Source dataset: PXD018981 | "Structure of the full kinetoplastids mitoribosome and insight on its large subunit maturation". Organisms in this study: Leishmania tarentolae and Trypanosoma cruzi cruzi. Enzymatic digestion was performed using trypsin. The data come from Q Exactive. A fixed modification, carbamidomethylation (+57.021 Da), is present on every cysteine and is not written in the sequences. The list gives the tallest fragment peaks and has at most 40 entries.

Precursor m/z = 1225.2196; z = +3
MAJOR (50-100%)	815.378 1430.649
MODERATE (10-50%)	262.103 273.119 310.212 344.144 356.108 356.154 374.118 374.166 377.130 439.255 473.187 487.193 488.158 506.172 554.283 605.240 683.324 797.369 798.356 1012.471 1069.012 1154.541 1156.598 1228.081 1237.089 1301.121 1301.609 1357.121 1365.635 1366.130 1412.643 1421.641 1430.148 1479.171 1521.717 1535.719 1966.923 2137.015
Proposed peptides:
#1 NSATMQNLFNEHLSHIEGISTFEEEPLVEDEN | fairly confident, 90%
Molecular formula: C157H237N41O59S
Calculated monoisotopic mass: 3672.6526 Da
Cleavages seen: 12 of 31
Stretches of unproven order: N1-A3, M5-E17, S20-E23, P26-L27, E31-N32
Peak annotations:
- 262.103: y2
- 377.130: y3
- 506.172: y4
- 605.240: y5
- 815.378: y7
- 273.119: b3
- 374.166: b4
- 1966.923: b17
- 1012.471: b18^2
- 2137.015: b19
- 1069.012: b19^2
- 1301.121: b23^2
- 1365.635: b24^2
- 1430.148: b25^2
- 488.158: y4-H2O
- 797.369: y7-H2O
- 798.356: y7-NH3
- 356.154: b4-H2O
- 487.193: b5-H2O
- 1154.541: b21-NH3^2
- 1228.081: b22-NH3^2
- 1357.121: b24-NH3^2
- 1421.641: b25-NH3^2
- 310.212: internal-PLV
- 344.144: internal-VED
- 356.108: internal-EDE-H2O
- 374.118: internal-EDE
- 439.255: internal-EPLV
- 473.187: internal-VEDE
- 554.283: internal-PLVED
- 683.324: internal-PLVEDE
- 1366.130: b24^2 iso1
- 1430.649: b25^2 iso1